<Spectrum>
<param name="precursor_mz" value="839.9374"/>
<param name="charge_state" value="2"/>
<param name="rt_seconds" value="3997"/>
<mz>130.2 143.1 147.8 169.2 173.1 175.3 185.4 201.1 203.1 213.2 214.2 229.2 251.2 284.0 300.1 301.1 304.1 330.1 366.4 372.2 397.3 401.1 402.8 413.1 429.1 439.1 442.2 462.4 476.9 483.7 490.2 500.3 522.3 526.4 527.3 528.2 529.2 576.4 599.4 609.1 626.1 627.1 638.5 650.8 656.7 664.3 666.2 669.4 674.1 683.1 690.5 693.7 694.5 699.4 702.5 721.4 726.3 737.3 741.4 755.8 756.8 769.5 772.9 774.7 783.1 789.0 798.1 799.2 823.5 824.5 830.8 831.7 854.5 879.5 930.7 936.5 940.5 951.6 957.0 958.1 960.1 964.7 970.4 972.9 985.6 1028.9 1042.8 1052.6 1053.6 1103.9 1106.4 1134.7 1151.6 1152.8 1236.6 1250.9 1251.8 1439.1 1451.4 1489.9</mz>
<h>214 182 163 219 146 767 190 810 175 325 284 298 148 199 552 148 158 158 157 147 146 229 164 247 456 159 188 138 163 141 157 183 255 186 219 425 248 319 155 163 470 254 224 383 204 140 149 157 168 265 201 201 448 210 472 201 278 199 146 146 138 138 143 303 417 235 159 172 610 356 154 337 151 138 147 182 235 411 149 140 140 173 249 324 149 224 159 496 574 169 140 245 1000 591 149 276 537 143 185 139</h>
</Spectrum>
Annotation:
175.3,y(1) +R
304.1,y(2) +E
490.2,y(4) +SV
694.5,y(6) +GF
823.5,y(7) +E
951.6,y(8) +K
1052.6,y(9) +T
1151.6,y(10) +V
576.4,y(10)^2+
1250.9,y(11) +V
626.1,y(11)^2+
690.5,y(12)^2+ +E
229.2,b(2) +DL
300.1,b(3) +A
429.1,b(4) +E
528.2,b(5) +V
985.6,b(9)
1134.7,y(10)-NH3
201.1,a(2)
500.3,a(5)
599.4,a(6)
824.5,y(7) M+1
1152.8,y(10) M+1
Peptide: DLAEVVTKEGFSVER [0.99]
Mods: none
Theoretical neutral mass: 1677.8574 Da
Precursor mass error: +1.7 ppm
Matched intensity: 37%
Bonds covered: 11 of 14
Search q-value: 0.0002
Protein match: Large ribosomal subunit protein bL9 (rplI, A9W8G1)
Location: 97-111
Species: Methylorubrum extorquens
Measured neutral mass: 1677.860 Da
Order not shown by the fragments: D1-L2, G10-F11, S12-V13

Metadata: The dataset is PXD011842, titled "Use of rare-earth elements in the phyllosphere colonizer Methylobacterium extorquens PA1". Species sampled: Methylorubrum extorquens PA1. Recorded for this sample: strain: PA1; material: bacterial cells. Proteolysis was carried out with trypsin. Setup: Orbitrap Fusion, HCD. Fragment tolerance: 0.5 m/z.